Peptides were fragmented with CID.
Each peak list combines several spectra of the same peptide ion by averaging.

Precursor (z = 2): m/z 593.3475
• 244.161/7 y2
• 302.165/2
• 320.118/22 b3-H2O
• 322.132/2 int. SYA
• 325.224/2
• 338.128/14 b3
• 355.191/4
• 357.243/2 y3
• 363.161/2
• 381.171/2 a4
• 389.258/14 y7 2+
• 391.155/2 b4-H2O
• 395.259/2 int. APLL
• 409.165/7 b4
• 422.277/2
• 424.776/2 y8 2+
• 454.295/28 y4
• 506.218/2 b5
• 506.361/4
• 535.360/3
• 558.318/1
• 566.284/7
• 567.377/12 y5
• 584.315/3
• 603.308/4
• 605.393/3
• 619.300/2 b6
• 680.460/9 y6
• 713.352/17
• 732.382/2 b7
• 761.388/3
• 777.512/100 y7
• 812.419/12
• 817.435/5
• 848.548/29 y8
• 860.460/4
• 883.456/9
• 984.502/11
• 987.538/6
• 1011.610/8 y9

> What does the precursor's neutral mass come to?
Applying (m/z − 1.00728) × 2 yields 1184.680 Da.

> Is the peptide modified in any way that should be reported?
The answer is no.

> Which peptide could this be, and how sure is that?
{"SSYAPLLPLPK": "99%"}

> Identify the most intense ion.
That peak, m/z 777.512, is y7: the last 7 residues (PLLPLPK), charge 1+.

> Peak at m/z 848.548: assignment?
The peak at m/z 848.548 is y8: the last 8 residues (APLLPLPK), charge 1+.